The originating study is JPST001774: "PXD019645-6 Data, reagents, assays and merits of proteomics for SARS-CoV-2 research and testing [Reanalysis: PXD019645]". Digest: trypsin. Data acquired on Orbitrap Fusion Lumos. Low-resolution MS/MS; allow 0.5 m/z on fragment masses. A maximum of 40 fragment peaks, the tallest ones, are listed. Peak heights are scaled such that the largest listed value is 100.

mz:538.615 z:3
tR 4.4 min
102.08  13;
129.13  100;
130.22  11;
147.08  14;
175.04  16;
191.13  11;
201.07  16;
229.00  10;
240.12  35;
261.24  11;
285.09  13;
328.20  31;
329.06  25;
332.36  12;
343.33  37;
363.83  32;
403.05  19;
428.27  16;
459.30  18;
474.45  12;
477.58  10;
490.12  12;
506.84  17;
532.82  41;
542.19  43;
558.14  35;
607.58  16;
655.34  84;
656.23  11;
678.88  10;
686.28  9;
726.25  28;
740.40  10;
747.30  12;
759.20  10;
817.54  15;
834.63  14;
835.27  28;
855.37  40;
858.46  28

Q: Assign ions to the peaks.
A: y(1) = 175.04, b(4)(2+) = 201.07, y(2)-NH3 = 229.00, b(2)-H2O = 240.12, y(6)(2+) = 328.20, y(7)(2+) = 363.83, y(8)(2+) = 428.27, y(9)(2+) = 477.58, prec-H2O(3+) = 532.82, y(10)(2+) = 542.19, y(5) = 558.14, y(11)(2+) = 607.58, y(6) = 655.34, y(6) isotope = 656.23, y(13)(2+) = 678.88, y(7) = 726.25, b(7) = 759.20, y(8) = 855.37

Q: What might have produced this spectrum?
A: EKAAMEVEAPSKPAR (confidence 0.99)

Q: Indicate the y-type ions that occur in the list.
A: y1, y5, y6, y7, y8, y9, y10, y11 and y13.

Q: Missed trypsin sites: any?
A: The enzyme failed to cut after K2, giving a count of 1.

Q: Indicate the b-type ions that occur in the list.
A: b4 and b7.

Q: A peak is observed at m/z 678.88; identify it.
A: The ion y(13)(2+) accounts for m/z 678.88: the last 13 residues (AAMEVEAPSKPAR), charge 2+.